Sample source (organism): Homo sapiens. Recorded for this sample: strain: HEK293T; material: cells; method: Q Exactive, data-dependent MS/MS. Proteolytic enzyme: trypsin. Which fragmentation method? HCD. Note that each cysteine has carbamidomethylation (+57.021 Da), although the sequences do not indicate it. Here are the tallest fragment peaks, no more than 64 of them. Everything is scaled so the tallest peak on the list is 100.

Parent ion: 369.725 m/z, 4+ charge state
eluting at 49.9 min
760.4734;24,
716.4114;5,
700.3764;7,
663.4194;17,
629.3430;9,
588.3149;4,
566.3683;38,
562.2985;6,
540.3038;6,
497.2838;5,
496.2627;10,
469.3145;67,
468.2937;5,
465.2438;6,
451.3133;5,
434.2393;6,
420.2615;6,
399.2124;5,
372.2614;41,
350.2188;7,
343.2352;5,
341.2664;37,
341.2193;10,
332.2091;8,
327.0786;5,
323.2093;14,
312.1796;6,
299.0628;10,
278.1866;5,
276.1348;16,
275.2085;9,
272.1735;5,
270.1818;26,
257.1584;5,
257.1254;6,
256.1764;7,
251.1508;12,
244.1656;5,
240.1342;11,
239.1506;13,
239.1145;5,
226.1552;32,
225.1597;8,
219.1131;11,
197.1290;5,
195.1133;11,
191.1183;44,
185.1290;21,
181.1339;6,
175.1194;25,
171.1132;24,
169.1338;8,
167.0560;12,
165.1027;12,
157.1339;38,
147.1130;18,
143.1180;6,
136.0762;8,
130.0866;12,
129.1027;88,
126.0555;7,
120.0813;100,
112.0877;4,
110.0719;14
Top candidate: LAFQQKPPPPPKK
Probability correct: 0.99
PTMs: none
Theoretical neutral mass: 1474.8660 Da
Intensity explained: 49%
Bonds covered: 9 of 12
Organism: Homo sapiens
Observed mass: 1474.871 Da
Order not shown by the fragments: L1-A2, F3-Q5
Identified fragments: Imm-F at 120.0813; y1-H2O+ at 129.1027; y1-NH3+ at 130.0866; y1+ at 147.1130; a2+ at 157.1339; b2+ at 185.1290; y2+ at 275.2085; internal-KPP at 323.2093; y3+ at 372.2614; internal-KPPP at 420.2615; y4+ at 469.3145; y5+ at 566.3683; b5+ at 588.3149; y6+ at 663.4194; b6+ at 716.4114; y7+ at 760.4734